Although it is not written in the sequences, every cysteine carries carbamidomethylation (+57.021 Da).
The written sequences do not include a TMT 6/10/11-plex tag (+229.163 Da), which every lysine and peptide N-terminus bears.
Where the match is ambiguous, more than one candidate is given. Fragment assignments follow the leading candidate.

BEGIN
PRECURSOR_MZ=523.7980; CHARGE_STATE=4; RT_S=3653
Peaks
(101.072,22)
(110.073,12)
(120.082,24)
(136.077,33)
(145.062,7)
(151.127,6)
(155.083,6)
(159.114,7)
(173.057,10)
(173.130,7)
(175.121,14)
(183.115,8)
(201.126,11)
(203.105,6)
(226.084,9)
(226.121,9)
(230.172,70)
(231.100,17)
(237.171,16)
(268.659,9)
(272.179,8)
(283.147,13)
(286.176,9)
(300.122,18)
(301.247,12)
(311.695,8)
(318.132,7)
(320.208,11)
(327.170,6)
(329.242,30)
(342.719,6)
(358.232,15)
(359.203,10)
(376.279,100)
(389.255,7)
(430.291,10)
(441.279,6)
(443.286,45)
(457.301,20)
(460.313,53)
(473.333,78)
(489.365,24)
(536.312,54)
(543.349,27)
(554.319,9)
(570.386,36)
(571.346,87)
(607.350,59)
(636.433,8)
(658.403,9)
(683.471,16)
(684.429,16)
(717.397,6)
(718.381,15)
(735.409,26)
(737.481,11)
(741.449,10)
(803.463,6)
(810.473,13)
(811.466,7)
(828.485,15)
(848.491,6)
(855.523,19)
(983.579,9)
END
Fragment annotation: y1 +K = 376.279; y2 +C = 536.312; y2^2 = 268.659; y3 +A = 607.350; y4 +Q = 735.409; y5 +L = 848.491; b1 +V = 329.242; b2 +N = 443.286; b3 +Q = 571.346; b4 +I = 684.429; b5 +G = 741.449; b6 +S = 828.485; y4-H2O = 717.397; y4-NH3 = 718.381; b3-NH3 = 554.319; b6-H2O = 810.473; b6-NH3 = 811.466; a1 = 301.247; a3 = 543.349; int(GS) = 145.062; int(VT-CO) = 173.130; int(VT-H2O) = 183.115; int(VT) = 201.126; int(TE-CO) = 203.105; int(TE) = 231.100; int(TES-H2O) = 300.122; int(TES) = 318.132; Q immonium = 101.072; cleaved tag = 230.172
Suggested sequence: VNQIGSVTESLQACK
Estimated probability: 0.50
Other contenders: VNQIGSVTESIQACK, probability 0.50
I/L variants: identical fragment masses.
Precursor neutral mass: 2091.163 Da

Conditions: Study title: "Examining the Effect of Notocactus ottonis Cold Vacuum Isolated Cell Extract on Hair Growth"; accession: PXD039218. Conditions of this sample: organism: Mus musculus; material: skin; treatment: vehicle (propylene glycol, ethanol, water); time: 1 week; fraction: 4. Enzyme used for proteolysis: trypsin. The instrument in this experiment was Q Exactive; ions were fragmented by HCD.